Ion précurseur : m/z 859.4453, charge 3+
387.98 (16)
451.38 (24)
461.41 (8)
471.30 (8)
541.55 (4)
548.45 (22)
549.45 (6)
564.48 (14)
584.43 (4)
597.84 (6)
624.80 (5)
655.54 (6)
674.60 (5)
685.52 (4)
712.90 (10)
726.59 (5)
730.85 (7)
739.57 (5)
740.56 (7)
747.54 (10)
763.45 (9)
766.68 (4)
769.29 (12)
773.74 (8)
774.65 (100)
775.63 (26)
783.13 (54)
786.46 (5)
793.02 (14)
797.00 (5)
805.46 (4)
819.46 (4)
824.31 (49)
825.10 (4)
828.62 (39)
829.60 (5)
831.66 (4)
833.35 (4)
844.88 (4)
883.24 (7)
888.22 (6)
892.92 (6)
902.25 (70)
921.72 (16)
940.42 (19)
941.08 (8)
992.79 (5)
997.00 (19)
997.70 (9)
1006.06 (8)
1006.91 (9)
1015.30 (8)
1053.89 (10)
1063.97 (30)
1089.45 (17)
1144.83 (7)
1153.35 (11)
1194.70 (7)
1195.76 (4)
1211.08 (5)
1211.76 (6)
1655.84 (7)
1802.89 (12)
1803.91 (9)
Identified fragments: 451.38 [y1 +K[TMTpro]], 564.48 [y2 +L], 774.65 [y4 +PL], 387.98 [y4++], 921.72 [y5 +F], 461.41 [y5++], 992.79 [y6 +A], 805.46 [b6], 1194.70 [b9 +M[Oxidation]EL], 597.84 [b9++], 655.54 [b10++ +D], 712.90 [b11++ +D], 793.02 [b12++ +C[Carbamidomethyl]], 1655.84 [b13 +A], 828.62 [b13++], 1802.89 [b14 +F], 902.25 [b14++], 1006.91 [b16++ +PL], 1063.97 [b17++ +L], 739.57 [y10-H2O++], 819.46 [b13-H2O++], 548.45 [a3], 775.63 [y4 iso1], 1195.76 [b9 iso1], 1803.91 [b14 iso1]
First choice: [TMTpro]-AAEGTAM[Oxidation]ELDDC[Carbamidomethyl]AFPLLK[TMTpro]
Assignment confidence: 90%
Mods: a TMTpro tag on the N-terminus, oxidation on M7, carbamidomethylation on C12 and a TMTpro tag on K18 | Formula: C100[13C]14H184N22[15N]4O36S2 | Bonds covered: 9 of 17 | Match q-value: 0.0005 | Taxon: Streptomyces venezuelae | Measured neutral mass: 2575.314 Da | Residues whose order the peaks leave open: A1-A6, M7-L9, P15-L16

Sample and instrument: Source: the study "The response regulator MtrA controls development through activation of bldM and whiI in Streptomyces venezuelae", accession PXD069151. The sample material stems from Streptomyces venezuelae. The sample: strain: NRRL B-65442; material: mycelium from agar colonies; time: 5 days; mixed channels: wild type and mtrA deletion, each on MYM agar and R2YE agar; genome: NZ_CP018074.1. Protein cleavage by trypsin. Acquired on Orbitrap Eclipse with CID. Fragment m/z values are accurate only to about 0.5.